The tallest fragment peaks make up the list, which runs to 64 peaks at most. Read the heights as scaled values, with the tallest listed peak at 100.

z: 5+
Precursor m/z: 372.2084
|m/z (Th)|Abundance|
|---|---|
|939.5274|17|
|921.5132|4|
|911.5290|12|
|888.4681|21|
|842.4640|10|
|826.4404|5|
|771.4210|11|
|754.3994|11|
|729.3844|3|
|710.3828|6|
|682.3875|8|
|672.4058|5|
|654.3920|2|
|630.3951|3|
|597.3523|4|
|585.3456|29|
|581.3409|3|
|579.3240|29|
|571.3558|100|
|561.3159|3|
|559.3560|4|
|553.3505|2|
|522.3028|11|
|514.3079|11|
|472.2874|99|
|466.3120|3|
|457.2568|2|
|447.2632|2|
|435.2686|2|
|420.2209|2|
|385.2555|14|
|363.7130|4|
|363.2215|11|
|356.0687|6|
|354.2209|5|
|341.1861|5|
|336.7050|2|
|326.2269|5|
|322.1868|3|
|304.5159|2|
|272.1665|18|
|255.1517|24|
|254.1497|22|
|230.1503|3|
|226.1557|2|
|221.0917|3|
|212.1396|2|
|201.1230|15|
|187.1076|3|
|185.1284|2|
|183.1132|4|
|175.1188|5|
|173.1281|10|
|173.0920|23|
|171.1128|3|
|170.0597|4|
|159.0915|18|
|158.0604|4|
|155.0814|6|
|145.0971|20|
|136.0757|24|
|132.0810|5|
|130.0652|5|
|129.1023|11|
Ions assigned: y4 (514.3079); y5 +A (585.3456); y6 +W (771.4210); b2 +TK (230.1503); b6 (729.3844); b7 +P (826.4404); b8 +I (939.5274); y1-18 (129.1023); y2-18 (226.1557); y6-17 (754.3994); b2-18 (212.1396); b3-18 (341.1861); b8-18 (921.5132); a8 (911.5290); Imm-W (159.0915)
Candidate: TKEDVRPIFWANRPK
Probability: 99%
Modified residues: none; Theoretical neutral mass: 1856.0057 Da; Precursor error: -0.0 ppm; Neutral mass: 1856.006 Da

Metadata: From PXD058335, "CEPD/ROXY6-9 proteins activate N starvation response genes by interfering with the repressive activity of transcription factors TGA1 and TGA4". Material from Arabidopsis thaliana was analysed. The proteins underwent trypsin digestion. Spectra from Q Exactive HF. Multiply charged fragments may be listed at their singly charged m/z, since the data were charge-deconvoluted.